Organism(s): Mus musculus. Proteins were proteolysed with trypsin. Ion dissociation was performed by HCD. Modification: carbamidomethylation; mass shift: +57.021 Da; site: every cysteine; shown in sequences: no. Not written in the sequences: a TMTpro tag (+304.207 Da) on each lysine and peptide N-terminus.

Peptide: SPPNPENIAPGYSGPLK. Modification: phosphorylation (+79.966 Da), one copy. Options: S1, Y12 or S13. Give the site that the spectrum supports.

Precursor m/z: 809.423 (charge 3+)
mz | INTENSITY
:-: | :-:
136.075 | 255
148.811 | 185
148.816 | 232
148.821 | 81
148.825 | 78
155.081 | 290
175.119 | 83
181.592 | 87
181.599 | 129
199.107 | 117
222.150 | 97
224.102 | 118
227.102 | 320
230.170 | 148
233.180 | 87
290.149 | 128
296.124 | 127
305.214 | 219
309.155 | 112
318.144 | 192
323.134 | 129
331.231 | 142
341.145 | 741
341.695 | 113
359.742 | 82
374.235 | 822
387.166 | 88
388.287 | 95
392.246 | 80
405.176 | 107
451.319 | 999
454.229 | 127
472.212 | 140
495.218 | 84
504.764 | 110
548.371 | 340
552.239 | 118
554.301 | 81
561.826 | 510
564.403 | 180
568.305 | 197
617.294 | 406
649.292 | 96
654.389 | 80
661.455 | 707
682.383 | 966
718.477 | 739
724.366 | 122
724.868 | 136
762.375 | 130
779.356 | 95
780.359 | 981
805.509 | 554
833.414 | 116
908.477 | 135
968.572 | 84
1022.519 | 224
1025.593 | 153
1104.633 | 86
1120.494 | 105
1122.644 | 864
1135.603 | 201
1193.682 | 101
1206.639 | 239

It sits on S1: S[Phospho]PPNPENIAPGYSGPLK. Modification at S1 explains y(8)++ at 561.826, b(4) at 780.359 and y(8) at 1122.644; modification at Y12 does not. The fragment evidence, b(4) at 780.359, y(5) at 805.509 and y(8) at 1122.644, agrees with S1 but not with S13.

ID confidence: 0.99
Fragment matches:
m/z 451.319: y(1)
m/z 780.359: b(4)
m/z 682.383: b(4)-H3PO4
m/z 1122.644: y(8)
m/z 341.145: internal NPE
m/z 718.477: y(4)
m/z 661.455: y(3)
m/z 805.509: y(5)
m/z 561.826: y(8)++
m/z 227.102: internal PE
m/z 155.081: internal PG
m/z 136.075: immonium Y
m/z 1206.639: b(9)-H3PO4
m/z 1022.519: b(7)-H3PO4
m/z 305.214: cleaved tag
m/z 1135.603: b(8)-H3PO4
m/z 318.144: internal PGY
m/z 564.403: y(2)
m/z 1025.593: y(7)
m/z 331.231: y(3)++
m/z 472.212: b(1)
m/z 908.477: b(6)-H3PO4
m/z 323.134: internal NPE-H2O
m/z 454.229: internal PENI
m/z 552.239: internal PNPEN
m/z 199.107: internal PE-CO
m/z 309.155: internal PPN
m/z 405.176: internal PGYS
m/z 1120.494: b(7)
m/z 1193.682: y(9)
m/z 649.292: internal PPNPEN
m/z 1104.633: y(8)-H2O
m/z 968.572: y(6)
m/z 359.742: y(4)++